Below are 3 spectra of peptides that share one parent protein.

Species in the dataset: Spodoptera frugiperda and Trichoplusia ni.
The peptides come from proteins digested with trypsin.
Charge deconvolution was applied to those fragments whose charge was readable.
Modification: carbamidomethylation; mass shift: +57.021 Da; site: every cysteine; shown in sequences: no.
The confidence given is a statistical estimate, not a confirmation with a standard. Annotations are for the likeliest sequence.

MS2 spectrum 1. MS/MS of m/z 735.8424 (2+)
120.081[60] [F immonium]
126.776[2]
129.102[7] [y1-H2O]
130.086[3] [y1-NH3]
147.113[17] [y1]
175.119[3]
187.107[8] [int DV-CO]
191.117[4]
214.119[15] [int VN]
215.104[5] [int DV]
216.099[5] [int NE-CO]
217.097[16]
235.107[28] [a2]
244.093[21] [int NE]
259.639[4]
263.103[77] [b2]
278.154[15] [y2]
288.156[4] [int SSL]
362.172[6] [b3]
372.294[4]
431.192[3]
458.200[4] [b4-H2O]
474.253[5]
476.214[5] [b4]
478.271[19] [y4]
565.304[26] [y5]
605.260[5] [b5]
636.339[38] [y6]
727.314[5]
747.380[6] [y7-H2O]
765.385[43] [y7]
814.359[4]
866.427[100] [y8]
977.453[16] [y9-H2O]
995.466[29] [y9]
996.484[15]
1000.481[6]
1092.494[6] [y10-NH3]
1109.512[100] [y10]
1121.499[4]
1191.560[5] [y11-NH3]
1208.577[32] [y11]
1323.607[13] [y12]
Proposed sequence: FDVNETEASSLMK [very high]

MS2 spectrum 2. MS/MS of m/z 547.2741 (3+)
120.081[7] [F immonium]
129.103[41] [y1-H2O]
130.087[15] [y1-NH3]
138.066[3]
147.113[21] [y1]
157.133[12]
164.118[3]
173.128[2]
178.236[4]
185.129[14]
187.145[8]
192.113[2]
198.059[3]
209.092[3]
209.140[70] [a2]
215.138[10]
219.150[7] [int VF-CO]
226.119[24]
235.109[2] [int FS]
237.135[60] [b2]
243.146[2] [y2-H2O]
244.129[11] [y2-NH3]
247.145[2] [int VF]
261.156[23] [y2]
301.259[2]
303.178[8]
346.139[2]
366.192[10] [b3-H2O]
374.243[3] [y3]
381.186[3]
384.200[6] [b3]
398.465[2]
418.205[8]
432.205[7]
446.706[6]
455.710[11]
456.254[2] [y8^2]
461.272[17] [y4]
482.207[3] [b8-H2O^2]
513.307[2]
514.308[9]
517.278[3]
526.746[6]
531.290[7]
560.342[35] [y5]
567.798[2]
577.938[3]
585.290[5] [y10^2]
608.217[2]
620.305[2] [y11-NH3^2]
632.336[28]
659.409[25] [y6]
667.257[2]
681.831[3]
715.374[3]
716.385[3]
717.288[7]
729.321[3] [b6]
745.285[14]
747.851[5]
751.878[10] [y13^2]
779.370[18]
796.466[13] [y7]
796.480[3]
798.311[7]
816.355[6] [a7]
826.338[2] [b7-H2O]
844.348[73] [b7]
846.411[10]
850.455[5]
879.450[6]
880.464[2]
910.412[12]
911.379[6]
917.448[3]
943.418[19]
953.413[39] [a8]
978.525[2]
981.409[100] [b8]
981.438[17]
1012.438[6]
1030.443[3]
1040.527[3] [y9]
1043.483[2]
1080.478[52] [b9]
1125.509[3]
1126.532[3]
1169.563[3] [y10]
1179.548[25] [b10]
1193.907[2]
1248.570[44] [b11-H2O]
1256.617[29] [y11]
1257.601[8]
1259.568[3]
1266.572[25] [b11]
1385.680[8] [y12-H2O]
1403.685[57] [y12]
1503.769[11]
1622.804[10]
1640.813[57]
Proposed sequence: HVFSEEDHVVSLNK [very high]

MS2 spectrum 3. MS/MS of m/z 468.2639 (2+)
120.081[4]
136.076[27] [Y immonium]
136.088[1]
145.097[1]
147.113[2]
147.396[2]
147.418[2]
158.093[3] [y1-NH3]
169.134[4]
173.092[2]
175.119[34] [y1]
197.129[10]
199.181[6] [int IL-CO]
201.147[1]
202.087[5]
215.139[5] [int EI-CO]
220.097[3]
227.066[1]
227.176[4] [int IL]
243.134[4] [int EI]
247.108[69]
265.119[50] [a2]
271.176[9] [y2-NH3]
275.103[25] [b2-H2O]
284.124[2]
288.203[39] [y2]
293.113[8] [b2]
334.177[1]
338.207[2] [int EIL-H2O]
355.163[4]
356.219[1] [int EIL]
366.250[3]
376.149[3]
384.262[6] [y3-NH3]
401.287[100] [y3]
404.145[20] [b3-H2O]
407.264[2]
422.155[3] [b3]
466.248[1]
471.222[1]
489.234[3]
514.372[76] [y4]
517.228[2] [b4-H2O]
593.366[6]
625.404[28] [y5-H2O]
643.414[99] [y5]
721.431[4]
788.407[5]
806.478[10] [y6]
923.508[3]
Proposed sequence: EYEILLR [very high]

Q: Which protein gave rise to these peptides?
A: Pyridine nucleotide-disulfide oxidoreductase domain-containing protein 1 (LOC113507912, A0A7E5X2Q4, Trichoplusia ni).

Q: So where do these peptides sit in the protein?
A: FDVNETEASSLMK (58-70), HVFSEEDHVVSLNK (210-223), EYEILLR (405-411).

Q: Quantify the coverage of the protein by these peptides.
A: 7% of the protein: 34 of 472 residues.